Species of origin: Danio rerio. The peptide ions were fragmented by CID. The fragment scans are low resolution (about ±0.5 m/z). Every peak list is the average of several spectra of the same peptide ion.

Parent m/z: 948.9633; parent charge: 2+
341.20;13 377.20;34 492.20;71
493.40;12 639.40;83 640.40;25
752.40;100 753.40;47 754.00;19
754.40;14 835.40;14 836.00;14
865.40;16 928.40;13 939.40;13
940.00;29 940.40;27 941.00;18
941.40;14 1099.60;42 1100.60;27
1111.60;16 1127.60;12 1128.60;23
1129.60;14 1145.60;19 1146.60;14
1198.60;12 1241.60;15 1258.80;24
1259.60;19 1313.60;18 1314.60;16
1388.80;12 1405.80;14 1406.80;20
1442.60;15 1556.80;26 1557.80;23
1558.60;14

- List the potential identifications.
    NLINEDVM[Oxidation]SLLFDMAR, probability 0.99

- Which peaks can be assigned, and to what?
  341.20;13[b3+] 377.20;34[y3+] 492.20;71[y4+]
493.40;12[y4+ 13C] 639.40;83[y5+] 640.40;25[y5+ 13C]
752.40;100[y6+] 753.40;47[y6+ 13C] 754.00;19[?]
754.40;14[?] 835.40;14[y14++] 836.00;14[?]
865.40;16[y7+] 928.40;13[b8-NH3+] 939.40;13[?]
940.00;29[parent-H2O++] 940.40;27[?] 941.00;18[?]
941.40;14[?] 1099.60;42[y9+] 1100.60;27[y9+ 13C]
1111.60;16[?] 1127.60;12[b10-H2O+] 1128.60;23[b10-NH3+]
1129.60;14[b10-NH3+ 13C] 1145.60;19[b10+] 1146.60;14[b10+ 13C]
1198.60;12[y10+] 1241.60;15[b11-NH3+] 1258.80;24[b11+]
1259.60;19[?] 1313.60;18[y11+] 1314.60;16[y11+ 13C]
1388.80;12[b12-NH3+] 1405.80;14[b12+] 1406.80;20[?]
1442.60;15[y12+] 1556.80;26[y13+] 1557.80;23[y13+ 13C]
1558.60;14[?]